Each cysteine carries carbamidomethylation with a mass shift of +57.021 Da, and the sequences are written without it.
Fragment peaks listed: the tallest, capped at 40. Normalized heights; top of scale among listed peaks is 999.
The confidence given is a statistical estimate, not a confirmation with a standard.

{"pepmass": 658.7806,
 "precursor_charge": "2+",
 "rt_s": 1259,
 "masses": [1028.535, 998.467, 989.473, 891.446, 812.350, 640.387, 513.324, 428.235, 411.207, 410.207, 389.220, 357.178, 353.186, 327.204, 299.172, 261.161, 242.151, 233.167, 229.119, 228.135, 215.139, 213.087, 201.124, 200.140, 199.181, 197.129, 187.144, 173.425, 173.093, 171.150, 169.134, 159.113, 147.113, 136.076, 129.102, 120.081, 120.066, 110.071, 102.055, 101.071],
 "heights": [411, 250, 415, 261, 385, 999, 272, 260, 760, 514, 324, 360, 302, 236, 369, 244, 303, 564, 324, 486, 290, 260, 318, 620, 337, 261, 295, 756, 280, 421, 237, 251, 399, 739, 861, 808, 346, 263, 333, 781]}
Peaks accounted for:
  147.113 y1
  812.350 y6
  998.467 y8
  129.102 y1-H2O
  102.055 Imm-E
  120.081 Imm-F
First choice: GCTSVEEFMEK (90%)
Formula: C54H85N13O21S2
Error: +3.2 ppm
Matched intensity: 18%
Bond coverage: 3 of 10
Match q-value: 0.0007
Stretches of unproven order: G1-T3, S4-V5, E6-E10

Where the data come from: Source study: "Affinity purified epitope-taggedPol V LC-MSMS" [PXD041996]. Organism of origin: Arabidopsis thaliana. Conditions of this sample: strain: T87 cell line; material: cultured cells; genotype: stably expressing 3xFLAG-10xHis-NRPE1 and GFP; extract: anti-FLAG affinity purified Pol V complex; medium: JPL3 medium. Proteolysis was carried out with trypsin. Instrument used: Q Exactive. Fragmentation used: HCD.